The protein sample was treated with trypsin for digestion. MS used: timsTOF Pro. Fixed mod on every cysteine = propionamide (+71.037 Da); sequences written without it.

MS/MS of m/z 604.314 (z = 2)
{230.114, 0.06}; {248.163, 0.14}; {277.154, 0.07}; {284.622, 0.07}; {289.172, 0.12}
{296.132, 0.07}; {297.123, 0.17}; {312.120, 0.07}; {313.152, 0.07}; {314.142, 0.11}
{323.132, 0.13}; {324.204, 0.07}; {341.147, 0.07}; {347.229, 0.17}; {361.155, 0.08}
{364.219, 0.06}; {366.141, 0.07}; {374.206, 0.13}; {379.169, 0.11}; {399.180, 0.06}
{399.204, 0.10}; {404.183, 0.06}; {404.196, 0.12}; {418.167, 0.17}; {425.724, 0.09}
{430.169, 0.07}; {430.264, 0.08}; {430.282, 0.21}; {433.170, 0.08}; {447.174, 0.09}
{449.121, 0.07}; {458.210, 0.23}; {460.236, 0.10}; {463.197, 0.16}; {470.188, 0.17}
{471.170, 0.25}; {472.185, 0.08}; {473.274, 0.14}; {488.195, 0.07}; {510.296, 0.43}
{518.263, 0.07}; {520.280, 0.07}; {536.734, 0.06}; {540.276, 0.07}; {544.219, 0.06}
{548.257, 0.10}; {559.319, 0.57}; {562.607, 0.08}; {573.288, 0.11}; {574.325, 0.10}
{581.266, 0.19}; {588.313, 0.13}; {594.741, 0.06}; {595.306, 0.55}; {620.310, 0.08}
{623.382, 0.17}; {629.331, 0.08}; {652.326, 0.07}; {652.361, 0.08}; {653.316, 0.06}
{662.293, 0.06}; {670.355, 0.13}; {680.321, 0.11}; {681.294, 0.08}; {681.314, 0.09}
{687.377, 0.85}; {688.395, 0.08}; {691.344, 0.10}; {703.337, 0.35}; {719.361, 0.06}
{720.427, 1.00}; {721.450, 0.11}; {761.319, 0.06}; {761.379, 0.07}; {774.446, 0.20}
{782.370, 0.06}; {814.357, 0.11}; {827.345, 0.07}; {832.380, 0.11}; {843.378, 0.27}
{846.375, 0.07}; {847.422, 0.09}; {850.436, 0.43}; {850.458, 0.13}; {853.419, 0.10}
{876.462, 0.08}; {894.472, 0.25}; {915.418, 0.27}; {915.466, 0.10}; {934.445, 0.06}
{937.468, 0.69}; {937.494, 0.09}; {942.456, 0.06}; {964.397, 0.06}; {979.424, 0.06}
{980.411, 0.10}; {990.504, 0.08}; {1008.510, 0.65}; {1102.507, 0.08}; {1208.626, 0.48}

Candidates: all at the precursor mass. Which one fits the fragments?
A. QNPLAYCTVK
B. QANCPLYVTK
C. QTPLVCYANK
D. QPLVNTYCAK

Answer: B

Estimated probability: 99%
Identified fragments: 248.163 = y2; 296.132 = b3-H2O; 297.123 = b3-NH3; 314.142 = b3; 347.229 = y3; 374.206 = int. PLY; 470.188 = b4-H2O; 471.170 = b4-NH3; 473.274 = int. PLYV; 488.195 = b4; 510.296 = y4; 540.276 = y9^2; 548.257 = int. CPLY; 574.325 = int. PLYVT; 595.306 = p-H2O^2; 623.382 = y5; 680.321 = b6-H2O; 681.294 = b6-NH3; 720.427 = y6; 843.378 = b7-H2O; 876.462 = y7-H2O; 894.472 = y7; 942.456 = b8-H2O; 990.504 = y8-H2O; 1008.510 = y8